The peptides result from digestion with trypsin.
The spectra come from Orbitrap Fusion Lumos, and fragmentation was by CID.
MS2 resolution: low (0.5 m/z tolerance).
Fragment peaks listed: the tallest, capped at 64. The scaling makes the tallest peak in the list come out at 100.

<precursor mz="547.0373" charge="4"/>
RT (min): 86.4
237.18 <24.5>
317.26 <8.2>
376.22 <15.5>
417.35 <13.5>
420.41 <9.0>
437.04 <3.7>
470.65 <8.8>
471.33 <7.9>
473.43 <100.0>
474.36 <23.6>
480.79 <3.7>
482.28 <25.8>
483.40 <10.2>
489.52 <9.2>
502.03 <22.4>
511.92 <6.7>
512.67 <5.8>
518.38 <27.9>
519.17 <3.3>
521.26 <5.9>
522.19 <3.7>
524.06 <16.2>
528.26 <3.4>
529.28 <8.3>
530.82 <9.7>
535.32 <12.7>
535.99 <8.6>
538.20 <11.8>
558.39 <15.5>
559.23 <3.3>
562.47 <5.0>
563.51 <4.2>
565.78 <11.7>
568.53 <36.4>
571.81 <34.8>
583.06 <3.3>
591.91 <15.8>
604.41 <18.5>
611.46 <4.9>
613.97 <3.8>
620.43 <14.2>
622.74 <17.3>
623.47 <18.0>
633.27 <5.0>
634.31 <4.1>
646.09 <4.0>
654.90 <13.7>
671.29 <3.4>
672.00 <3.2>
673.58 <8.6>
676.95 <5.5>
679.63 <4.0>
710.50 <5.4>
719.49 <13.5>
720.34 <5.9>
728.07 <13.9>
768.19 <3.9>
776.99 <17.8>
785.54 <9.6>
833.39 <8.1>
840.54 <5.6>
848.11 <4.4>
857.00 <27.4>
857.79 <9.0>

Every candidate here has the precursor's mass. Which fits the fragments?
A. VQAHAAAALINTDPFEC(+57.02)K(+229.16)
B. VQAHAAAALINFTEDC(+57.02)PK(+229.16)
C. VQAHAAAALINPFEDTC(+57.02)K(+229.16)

B, that is, VQAHAAAALINFTEDC(+57.02)PK(+229.16).

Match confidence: 99%
What each peak is:
473.43  y2
857.00  b16++
237.18  y2++
474.36  y2 isotope
604.41  b12++
776.99  b15++
376.22  y1
620.43  y8++
654.90  b13++
719.49  b14++
417.35  b9++
530.82  b11++
317.26  y3++
833.39  b9
676.95  y9++
633.27  y3